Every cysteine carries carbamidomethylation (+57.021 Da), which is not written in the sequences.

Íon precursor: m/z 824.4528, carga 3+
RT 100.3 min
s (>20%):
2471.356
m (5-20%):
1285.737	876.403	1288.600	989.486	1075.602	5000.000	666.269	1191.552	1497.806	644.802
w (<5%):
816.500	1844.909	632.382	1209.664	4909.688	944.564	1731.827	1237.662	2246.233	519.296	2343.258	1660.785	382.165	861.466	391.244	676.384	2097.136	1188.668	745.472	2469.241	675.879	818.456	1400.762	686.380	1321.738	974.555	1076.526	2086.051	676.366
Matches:
1) KPLVELAFDSHIFLSLSQALDK (90%)
Mods: none; Calculated monoisotopic mass: 2470.3472 Da; Matched intensity: 51%; Order not fixed by the main ion series: L3-S10, S15-A19, L20-K22
Peaks accounted for:
- y8, 861.466
- y9, 974.555
- y12++, 686.380
- y20, 2246.233
- y21, 2343.258
- b11, 1237.662
- b12++, 675.879
- b13, 1497.806
- b19, 2097.136
- a11, 1209.664
- prec-H2O+++, 818.456
- prec, 2471.356
- b12++ isotope, 676.384

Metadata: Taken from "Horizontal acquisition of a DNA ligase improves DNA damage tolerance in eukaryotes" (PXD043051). organism=Adineta vaga. Proteins were digested with trypsin. The data come from timsTOF Pro.